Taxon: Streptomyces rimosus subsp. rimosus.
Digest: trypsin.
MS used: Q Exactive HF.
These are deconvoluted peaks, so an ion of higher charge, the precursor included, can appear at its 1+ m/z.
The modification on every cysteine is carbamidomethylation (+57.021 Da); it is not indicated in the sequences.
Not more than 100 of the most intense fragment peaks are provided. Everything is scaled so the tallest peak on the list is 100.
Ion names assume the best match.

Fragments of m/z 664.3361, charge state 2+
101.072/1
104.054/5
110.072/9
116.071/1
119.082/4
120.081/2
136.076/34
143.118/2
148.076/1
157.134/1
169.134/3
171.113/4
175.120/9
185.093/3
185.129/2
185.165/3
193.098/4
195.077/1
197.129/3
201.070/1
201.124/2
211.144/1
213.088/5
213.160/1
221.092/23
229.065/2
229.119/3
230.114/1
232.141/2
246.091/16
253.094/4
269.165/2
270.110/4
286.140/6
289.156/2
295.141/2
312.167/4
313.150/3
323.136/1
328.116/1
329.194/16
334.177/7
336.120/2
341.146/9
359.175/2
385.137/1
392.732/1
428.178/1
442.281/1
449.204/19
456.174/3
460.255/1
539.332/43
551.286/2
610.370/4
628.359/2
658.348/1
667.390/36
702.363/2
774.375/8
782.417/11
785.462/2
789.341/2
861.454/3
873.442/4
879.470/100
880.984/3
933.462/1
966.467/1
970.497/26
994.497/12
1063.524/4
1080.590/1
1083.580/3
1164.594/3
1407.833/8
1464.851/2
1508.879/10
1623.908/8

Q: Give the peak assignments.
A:
| m/z | ion |
|---|---|
| 175.120 | y1 |
| 232.141 | y2 |
| 329.194 | y3 |
| 442.281 | y4 |
| 539.332 | y5 |
| 610.370 | y6 |
| 667.390 | y7 |
| 782.417 | y8 |
| 879.470 | y9 |
| 994.497 | y10 |
| 1164.594 | y12 |
| 221.092 | b2 |
| 334.177 | b3 |
| 449.204 | b4 |
| 789.341 | b8 |
| 312.167 | y3-17 |
| 861.454 | y9-18 |
| 193.098 | a2 |
| 143.118 | int. GL-28 |
| 171.113 | int. GL |
| 185.093 | int. DP-28 |
| 201.124 | int. LD-28 |
| 211.144 | int. PL |
| 213.088 | int. DP |
| 229.119 | int. LD |
| 270.110 | int. PDG |
| 286.140 | int. GLD |
| 328.116 | int. DPD |
| 341.146 | int. PDGA |
| 385.137 | int. DPDG |
| 551.286 | int. PDGAPL |
| 136.076 | immonium Y |

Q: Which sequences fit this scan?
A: {"YGLDPDGAPLPGR": "firm"}